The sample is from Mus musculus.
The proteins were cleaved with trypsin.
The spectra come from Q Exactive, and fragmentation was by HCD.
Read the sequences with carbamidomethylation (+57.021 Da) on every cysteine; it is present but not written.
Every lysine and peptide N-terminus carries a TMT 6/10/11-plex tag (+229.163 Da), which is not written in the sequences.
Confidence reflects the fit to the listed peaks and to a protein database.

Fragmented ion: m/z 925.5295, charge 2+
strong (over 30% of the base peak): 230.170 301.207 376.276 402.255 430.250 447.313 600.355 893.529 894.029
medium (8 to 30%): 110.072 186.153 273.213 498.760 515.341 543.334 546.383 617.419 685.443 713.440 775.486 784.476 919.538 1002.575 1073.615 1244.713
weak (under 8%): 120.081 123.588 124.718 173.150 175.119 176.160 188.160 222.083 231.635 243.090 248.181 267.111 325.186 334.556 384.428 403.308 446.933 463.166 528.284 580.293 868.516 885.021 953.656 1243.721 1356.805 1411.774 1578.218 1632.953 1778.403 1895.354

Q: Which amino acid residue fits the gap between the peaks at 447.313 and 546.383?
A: Observed 99.070, residue mass 99.068, matched to valine (V).

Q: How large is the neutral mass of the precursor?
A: Neutral mass: 1849.044 Da; formula: (m/z − 1.00728) × 2.

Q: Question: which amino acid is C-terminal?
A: Lysine, written K.

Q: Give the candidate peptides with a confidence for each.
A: AEIGIAM[+15.9949]GSGTAVAK, probability 99%

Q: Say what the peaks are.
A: 230.17 whole tag, 273.21 a1, 301.21 b1, 376.28 y1, 402.26 a2, 430.25 b2, 447.31 y2, 515.34 a3, 543.33 b3, 546.38 y3, 600.36 b4, 617.42 y4, 685.44 a5, 713.44 b5, 775.49 y6, 784.48 b6, 893.53 precursor-CH4SO(2+), 894.03 precursor-CH4SO(2+) 13C, 919.54 y8, 1002.58 y9-CH4SO, 1073.62 y10-CH4SO, 1243.72 y12-CH4SO, 1356.81 y13-CH4SO

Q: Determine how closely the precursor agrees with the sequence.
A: The deviation from the calculated m/z of 925.5265 is +3.2 ppm.